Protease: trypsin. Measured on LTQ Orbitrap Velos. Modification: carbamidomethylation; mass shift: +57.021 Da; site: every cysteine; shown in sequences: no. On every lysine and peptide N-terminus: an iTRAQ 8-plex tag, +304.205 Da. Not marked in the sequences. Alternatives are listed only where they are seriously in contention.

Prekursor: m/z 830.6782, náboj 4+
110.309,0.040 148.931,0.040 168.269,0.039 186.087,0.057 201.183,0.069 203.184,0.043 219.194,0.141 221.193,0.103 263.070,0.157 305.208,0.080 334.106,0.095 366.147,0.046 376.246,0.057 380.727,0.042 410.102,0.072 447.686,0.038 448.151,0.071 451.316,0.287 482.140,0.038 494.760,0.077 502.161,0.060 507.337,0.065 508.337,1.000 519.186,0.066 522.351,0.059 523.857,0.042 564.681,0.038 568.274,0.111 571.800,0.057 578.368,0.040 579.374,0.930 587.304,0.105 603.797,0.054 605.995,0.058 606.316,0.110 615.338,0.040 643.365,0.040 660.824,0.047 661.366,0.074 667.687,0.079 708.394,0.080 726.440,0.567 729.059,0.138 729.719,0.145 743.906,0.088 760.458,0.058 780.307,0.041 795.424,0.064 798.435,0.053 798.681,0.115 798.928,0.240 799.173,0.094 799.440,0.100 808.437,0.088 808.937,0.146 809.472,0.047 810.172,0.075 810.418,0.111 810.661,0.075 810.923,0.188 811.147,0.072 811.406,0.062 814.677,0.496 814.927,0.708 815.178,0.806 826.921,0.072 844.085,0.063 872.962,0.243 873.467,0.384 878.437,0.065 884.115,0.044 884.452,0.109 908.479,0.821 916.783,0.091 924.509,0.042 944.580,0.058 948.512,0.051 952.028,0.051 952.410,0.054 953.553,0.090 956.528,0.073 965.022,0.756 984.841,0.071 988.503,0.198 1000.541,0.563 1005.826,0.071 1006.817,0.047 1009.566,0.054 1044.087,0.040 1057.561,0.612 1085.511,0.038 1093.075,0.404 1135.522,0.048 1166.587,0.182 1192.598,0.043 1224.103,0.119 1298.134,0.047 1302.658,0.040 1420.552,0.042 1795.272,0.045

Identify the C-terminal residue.
Lysine, i.e. K.

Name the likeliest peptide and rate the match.
ALGDVALWERAEEALANAM[Oxidation]DM[Oxidation]FAGK
Confidence: 99%

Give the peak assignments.
186.087 internal-AN
263.070 internal-M[Oxidation]D
334.106 internal-AM[Oxidation]D
366.147 internal-M[Oxidation]FA
376.246 b1
410.102 internal-M[Oxidation]DM[Oxidation]
448.151 internal-NAM[Oxidation]D
451.316 y1
494.760 y6 2+
508.337 y2
568.274 y7 2+
579.374 y3
603.797 y8 2+
643.365 b4-H2O
660.824 y9 2+
708.394 b10 2+
726.440 y4
743.906 b11 2+
760.458 b5
799.440 b12-H2O 2+
808.437 b12 2+
808.937 b12 2+ isotope
814.677 prec-CH4SO 4+
814.927 prec-CH4SO 4+ isotope
815.178 prec-CH4SO 4+ 2nd isotope
872.962 b13 2+
873.467 y5
908.479 b14 2+
924.509 y6-CH4SO
944.580 b7
956.528 b15-NH3 2+
965.022 b15 2+
988.503 y6
1000.541 b16 2+
1057.561 b17 2+
1093.075 b18 2+
1135.522 y7
1166.587 b19 2+
1224.103 b20 2+

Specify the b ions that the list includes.
b1, b5, b7, b10, b11, b12, b13, b14, b15, b16, b17, b18, b19 and b20.